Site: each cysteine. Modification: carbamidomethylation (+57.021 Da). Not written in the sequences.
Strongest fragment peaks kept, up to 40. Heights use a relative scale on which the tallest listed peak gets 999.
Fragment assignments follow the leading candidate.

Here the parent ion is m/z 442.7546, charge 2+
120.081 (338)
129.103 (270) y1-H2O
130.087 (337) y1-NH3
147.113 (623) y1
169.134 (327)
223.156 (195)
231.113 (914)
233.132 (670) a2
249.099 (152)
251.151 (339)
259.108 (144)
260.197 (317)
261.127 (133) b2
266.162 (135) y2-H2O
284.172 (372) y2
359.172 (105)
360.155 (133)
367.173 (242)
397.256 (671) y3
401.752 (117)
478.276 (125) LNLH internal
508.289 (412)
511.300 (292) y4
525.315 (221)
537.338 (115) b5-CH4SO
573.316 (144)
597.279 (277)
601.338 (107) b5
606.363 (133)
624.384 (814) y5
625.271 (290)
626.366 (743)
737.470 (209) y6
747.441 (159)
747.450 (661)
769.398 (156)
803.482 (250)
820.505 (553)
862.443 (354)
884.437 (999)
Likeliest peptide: M(ox)LLNLHK
Estimated confidence: 65%
Alternative assignments: M(ox)LINLHK - 30%
I/L variants: identical fragment masses.

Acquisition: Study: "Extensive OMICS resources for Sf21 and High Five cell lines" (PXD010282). Organisms in this study: Spodoptera frugiperda and Trichoplusia ni. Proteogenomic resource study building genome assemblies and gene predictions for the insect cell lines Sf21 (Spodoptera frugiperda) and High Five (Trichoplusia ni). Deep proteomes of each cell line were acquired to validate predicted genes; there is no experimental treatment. Recorded for this sample: strain: High Five; material: cells; extract: tryptic peptides, high pH reversed-phase prefractionated; method: MaxQuant Andromeda peak list, HCD FTMS. The peptides come from proteins digested with trypsin. Processing: isotope clusters collapsed and converted to charge 1; other peaks left as measured.